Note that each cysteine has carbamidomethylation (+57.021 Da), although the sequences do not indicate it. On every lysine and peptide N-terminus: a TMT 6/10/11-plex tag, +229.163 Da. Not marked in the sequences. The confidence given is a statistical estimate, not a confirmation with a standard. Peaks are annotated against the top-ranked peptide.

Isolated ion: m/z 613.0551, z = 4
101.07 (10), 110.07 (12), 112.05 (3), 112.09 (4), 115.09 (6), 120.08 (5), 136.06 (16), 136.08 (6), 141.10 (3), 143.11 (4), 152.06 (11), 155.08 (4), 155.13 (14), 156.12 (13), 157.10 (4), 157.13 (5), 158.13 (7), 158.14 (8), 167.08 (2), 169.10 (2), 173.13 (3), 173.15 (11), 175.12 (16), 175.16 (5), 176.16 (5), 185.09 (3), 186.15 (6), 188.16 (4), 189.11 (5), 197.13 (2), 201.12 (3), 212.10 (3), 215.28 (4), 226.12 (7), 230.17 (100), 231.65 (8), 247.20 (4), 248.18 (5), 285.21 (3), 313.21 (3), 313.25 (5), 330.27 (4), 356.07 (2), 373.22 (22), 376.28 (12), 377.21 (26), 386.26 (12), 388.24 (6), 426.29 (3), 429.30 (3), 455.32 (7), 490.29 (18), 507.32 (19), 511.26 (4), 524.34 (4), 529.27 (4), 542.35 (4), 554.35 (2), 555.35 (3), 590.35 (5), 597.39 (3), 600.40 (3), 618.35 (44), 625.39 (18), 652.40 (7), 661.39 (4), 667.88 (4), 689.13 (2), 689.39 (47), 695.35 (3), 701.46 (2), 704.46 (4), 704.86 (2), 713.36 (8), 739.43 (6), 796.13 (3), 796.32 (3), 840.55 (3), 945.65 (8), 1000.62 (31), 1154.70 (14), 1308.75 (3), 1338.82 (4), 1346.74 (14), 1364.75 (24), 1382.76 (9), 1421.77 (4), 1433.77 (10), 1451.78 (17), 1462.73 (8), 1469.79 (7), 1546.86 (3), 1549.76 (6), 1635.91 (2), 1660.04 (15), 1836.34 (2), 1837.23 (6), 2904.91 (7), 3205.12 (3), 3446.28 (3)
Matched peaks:
- y1 +R, 175.12
- y3 +PT, 373.22
- b1 +M(ox), 377.21
- b2 +L, 490.29
- b3 +Q, 618.35
- b4 +A, 689.39
- y5-H3PO4, 529.27
- y7-H3PO4, 713.36
- y11-H3PO4, 1462.73
- y12-H3PO4, 1549.76
- b2-CH4SO, 426.29
- b3-CH4SO, 554.35
- b4-CH4SO, 625.39
- a3, 590.35
- a4, 661.39
- internal SPK-H2O, 524.34
- internal SPK, 542.35
- Q immonium, 101.07
- R-NH3 immonium, 112.09
- cleaved tag, 230.17
Top hit: M(ox)LQAISPKQS(ph)PSSS(ph)PTR
Conf.: 35%
Also possible: M(ox)LQAIS(ph)PKQSPSSS(ph)PTR (prob. 30%); M(ox)LQAISPKQS(ph)PSS(ph)SPTR (prob. 10%); M(ox)LQAIS(ph)PKQSPSS(ph)SPTR (prob. 5%); none of these (prob. 20%)

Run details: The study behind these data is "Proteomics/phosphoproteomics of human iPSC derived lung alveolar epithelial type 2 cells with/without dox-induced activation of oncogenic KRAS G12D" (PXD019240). The analysed material came from Homo sapiens. Peptides were produced with trypsin as the protease. Instrument for these spectra: Q Exactive HF-X. The software merged each recognised isotope cluster into one peak at charge 1.